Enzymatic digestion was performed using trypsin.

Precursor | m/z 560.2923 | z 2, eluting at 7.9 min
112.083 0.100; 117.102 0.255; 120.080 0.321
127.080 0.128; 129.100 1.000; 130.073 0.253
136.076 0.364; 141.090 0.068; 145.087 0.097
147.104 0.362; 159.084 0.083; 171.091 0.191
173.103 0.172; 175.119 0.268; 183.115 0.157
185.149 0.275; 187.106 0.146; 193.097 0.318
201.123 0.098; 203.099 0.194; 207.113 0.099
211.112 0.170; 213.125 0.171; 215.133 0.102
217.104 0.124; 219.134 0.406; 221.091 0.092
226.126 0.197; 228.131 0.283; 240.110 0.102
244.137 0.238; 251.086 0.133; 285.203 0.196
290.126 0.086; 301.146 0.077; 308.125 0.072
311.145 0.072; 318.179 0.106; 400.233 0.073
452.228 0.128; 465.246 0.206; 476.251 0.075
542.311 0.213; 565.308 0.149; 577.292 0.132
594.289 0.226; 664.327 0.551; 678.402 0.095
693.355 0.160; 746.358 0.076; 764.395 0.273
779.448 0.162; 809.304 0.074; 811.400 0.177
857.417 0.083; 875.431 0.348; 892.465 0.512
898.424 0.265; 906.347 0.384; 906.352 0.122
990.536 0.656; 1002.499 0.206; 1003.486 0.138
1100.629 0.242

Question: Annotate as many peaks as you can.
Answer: 318.179 y3; 465.246 y4; 594.289 y5; 693.355 y6; 764.395 y7; 892.465 y8; 228.131 b2; 301.146 y3-NH3; 875.431 y8-NH3; 1002.499 y9-H2O; 1003.486 y9-NH3; 120.080 imm. F

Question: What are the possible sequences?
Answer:
* VQQAVEFGNK (99%)
Likely interfering peptide: KPNTLIGYGR (2+, m/z 559.82): 175.119 y1; 452.228 y4; 565.308 y5; 779.448 y7; 990.536 y9